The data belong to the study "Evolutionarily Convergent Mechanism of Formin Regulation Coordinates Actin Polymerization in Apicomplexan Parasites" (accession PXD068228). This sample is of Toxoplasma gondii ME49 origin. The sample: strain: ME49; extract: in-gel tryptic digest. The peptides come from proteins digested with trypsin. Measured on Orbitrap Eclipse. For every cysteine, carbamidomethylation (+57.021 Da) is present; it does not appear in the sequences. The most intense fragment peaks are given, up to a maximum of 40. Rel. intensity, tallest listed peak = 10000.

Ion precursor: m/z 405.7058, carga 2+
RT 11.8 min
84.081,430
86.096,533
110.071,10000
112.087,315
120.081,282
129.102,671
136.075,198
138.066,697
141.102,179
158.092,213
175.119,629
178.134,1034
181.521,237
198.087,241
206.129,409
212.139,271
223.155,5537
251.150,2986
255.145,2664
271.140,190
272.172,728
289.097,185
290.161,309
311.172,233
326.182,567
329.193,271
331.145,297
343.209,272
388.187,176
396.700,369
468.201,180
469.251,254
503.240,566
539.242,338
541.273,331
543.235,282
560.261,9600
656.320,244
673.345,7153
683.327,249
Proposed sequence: HLGCAPR
How sure: very high
PTMs: only the fixed ones; Share of listed intensity explained: 87%; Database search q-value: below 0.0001; Source protein: Uncharacterized protein (TGME49_239400, A0A125YXW8); Position in protein: 987-993; Protein's organism: Toxoplasma gondii; Observed mass: 809.397 Da
Marked peaks: 86.096 -> imm(L/I) | 110.071 -> imm(H) | 112.087 -> imm(R-NH3) | 158.092 -> y1-NH3 | 175.119 -> y1 | 223.155 -> a2 | 251.150 -> b2 | 255.145 -> y2-NH3 | 272.172 -> y2 | 289.097 -> internal GCA | 290.161 -> b3-H2O | 326.182 -> y3-NH3 | 331.145 -> internal LGC | 343.209 -> y3 | 396.700 -> precursor-H2O++ | 468.201 -> b4 | 503.240 -> y4 | 539.242 -> b5 | 543.235 -> y5-NH3 | 560.261 -> y5 | 656.320 -> y6-NH3 | 673.345 -> y6